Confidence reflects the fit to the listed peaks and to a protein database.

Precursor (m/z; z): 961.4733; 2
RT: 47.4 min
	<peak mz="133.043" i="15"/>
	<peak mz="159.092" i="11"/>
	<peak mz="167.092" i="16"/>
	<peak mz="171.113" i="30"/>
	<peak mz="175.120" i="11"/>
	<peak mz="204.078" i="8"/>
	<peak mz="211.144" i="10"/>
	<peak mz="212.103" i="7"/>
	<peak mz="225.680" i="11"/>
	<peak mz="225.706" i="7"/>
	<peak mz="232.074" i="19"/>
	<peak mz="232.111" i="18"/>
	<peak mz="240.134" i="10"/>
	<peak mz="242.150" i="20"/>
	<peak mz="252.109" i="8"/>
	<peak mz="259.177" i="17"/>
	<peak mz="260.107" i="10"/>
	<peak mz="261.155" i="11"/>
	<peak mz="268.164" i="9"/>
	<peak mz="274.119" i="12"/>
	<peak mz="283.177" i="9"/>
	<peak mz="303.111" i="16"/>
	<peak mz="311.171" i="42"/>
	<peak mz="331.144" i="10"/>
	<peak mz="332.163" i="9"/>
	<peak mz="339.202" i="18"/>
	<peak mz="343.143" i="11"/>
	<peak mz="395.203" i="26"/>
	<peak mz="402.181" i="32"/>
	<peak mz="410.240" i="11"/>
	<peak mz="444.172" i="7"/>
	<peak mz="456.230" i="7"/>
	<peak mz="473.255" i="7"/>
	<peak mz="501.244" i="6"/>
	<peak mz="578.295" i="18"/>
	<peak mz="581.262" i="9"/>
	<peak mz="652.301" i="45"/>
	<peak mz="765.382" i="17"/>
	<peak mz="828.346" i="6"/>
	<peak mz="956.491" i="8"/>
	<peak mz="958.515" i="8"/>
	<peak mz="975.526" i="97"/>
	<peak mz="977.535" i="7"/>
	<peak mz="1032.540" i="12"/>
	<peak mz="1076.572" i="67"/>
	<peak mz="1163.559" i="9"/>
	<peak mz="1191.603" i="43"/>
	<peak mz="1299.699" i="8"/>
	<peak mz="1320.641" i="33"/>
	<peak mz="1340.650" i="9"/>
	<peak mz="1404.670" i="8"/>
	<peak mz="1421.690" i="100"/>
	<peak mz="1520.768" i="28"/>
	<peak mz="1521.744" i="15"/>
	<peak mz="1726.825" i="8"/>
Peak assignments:
  175.120 y1
  395.203 y3
  652.301 y6
  765.382 y7
  975.526 y9
  1076.572 y10
  1191.603 y11
  1320.641 y12
  1421.690 y13
  1520.768 y14
  171.113 b2
  242.150 b3
  402.181 b4
  501.244 b5
  1404.670 y13-NH3
  473.255 a5
  204.078 internal AC[Carbamidomethyl]-CO
  211.144 internal PL
  232.074 internal AC[Carbamidomethyl]
  232.111 internal C[Carbamidomethyl]V-CO
  260.107 internal C[Carbamidomethyl]V
  303.111 internal AAC[Carbamidomethyl]
  331.144 internal AC[Carbamidomethyl]V
  133.043 Imm-C(cam)
Best candidate: VAAC[Carbamidomethyl]VTEDTPLLGAEGYR
P(correct): 99%
Modified residues: carbamidomethylation on C4
Intensity explained: 66%
Cleavages seen: 12 of 17
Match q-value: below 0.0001
Source protein: Glycerol-3-phosphate dehydrogenase/oxidase (OGH68_21795, A0ABY6ICY5)
Location: 401-418
Precursor neutral mass: 1920.932 Da

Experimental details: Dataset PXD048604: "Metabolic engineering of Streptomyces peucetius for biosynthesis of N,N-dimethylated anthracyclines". Sample organism: Streptomyces peucetius subsp. caesius. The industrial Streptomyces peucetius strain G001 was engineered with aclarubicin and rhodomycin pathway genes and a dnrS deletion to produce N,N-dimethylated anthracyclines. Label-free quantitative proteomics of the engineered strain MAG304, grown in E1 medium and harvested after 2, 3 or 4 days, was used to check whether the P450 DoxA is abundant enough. Protease for the digest: trypsin. The instrument was Q Exactive HF, and the fragmentation method was HCD.